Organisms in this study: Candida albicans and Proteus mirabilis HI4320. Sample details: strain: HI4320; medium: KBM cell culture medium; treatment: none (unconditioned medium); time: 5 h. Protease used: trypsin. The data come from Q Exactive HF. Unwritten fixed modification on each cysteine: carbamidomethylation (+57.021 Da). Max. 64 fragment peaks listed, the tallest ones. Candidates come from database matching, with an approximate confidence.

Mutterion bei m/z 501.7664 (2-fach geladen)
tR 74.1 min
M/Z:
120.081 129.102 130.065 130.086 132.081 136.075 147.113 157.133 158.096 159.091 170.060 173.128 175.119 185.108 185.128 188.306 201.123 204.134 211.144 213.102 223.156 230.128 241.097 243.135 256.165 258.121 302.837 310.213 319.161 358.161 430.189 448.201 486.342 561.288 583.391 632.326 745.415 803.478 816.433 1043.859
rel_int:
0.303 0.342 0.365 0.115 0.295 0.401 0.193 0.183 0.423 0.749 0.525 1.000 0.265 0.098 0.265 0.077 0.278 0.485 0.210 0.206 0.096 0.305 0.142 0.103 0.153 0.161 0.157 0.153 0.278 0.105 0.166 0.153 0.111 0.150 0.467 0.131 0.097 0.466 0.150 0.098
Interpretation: WALALEDGK - firm, 99%
Mods: none; Elemental formula: C46H71N11O14; Theoretical neutral mass: 1001.5182 Da; Precursor error: +0.1 ppm; Share of listed intensity explained: 36%; Bonds covered: 8 of 8; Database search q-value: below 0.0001; Species: Proteus mirabilis; Measured neutral mass: 1001.518 Da
Peak identities:
129.102 y1-H2O
130.086 y1-NH3
147.113 y1
159.091 Imm-W
204.134 y2
230.128 a2
256.165 int ALA
258.121 b2
319.161 y3
358.161 int LED
430.189 y4-H2O
448.201 y4
561.288 y5
632.326 y6
745.415 y7
816.433 y8